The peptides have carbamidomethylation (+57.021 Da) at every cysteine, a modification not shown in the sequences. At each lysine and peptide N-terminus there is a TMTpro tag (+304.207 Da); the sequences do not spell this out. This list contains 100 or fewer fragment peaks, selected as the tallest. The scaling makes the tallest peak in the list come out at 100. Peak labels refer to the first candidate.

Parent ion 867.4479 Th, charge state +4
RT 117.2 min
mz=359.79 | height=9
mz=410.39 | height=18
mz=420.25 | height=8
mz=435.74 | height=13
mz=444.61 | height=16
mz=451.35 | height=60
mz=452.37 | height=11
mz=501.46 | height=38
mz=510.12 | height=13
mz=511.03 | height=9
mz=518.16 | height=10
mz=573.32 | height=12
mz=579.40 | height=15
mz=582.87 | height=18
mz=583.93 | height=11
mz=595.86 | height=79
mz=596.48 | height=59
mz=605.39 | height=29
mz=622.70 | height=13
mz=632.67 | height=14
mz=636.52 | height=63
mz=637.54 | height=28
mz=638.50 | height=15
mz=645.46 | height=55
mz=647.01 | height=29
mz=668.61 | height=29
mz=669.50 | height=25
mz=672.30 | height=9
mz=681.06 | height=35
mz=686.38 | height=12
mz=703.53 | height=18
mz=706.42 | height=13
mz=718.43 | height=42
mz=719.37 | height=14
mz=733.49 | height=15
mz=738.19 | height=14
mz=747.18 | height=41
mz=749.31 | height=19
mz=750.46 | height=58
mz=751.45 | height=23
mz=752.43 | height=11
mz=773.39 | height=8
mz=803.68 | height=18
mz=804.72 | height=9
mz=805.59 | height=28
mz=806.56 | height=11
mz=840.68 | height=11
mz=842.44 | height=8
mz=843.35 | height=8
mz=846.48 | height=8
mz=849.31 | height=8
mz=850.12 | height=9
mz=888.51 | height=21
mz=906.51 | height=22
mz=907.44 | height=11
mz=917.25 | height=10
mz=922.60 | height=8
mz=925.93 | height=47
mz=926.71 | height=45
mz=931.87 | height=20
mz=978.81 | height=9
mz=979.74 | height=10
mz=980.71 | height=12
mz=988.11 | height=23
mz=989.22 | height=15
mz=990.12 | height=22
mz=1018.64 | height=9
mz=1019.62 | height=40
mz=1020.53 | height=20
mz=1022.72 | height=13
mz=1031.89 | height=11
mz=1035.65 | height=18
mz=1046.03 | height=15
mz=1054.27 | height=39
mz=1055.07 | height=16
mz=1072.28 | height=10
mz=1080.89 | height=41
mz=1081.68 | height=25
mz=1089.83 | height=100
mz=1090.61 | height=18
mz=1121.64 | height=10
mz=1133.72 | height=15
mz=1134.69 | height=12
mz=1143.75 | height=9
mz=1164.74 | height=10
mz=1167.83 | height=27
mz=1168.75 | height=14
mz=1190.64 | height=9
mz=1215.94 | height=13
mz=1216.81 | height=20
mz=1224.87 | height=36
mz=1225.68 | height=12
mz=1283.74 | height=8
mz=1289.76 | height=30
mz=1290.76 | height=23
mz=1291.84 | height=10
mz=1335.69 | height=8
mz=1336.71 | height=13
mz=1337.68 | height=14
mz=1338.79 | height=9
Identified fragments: b1 at 420.25; y1 at 451.35; y1 isotope at 452.37; y2 at 579.40; b3 at 605.39; y3 at 636.52; y3 isotope at 637.54; b11²⁺ at 681.06; b4 at 718.43; b4 isotope at 719.37; y4-NH3 at 733.49; y11²⁺ at 747.18; y4 at 750.46; y4 isotope at 751.45; y12²⁺ at 803.68; b6-H2O at 888.51; b6 at 906.51; b6 isotope at 907.44; y14²⁺ at 925.93; b16²⁺ at 988.11; y7-NH3 at 1018.64; b7 at 1019.62; b7 isotope at 1020.53; y7 at 1035.65; y16²⁺ at 1054.27; y17²⁺ at 1089.83; b8 at 1133.72; b8 isotope at 1134.69; y8 at 1164.74; y19²⁺ at 1167.83; b9 at 1190.64; b20²⁺ at 1216.81; y20²⁺ at 1224.87; b10 at 1289.76; b10 isotope at 1290.76
Matches:
#1 N(+0.98)GQLSTINGVAEQDELSLQEGDLNGQK 95%
Mods: deamidation on N1 | Formula: C133[13C]14H242N36[15N]4O55 | Calculated monoisotopic mass: 3465.7720 Da | Precursor error: -2.7 ppm | Share of listed intensity explained: 47% | Bonds covered: 18 of 26 | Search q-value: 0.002 | Observed mass: 3465.762 Da

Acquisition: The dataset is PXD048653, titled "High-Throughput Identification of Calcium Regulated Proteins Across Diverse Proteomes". Source species: Homo sapiens. HEK293T lysate mixed with EGTA, CaCl2, MgCl2 or both, heated 42-62 °C, soluble fraction collected; reduced, alkylated, SP3 cleanup, LysC/trypsin digestion, TMTpro labelling, fractionation; Orbitrap Eclipse LC-MS/MS. Sample details: strain: HEK293T; material: cell lysate, soluble fraction after heating; treatment: thermal gradient 42-62 °C (PISA); fraction: 3. Cleavage enzyme: trypsin. Mass spectrometer: Orbitrap Eclipse. Fragmentation method: CID. Fragment masses are of low resolution, good to about 0.5 m/z.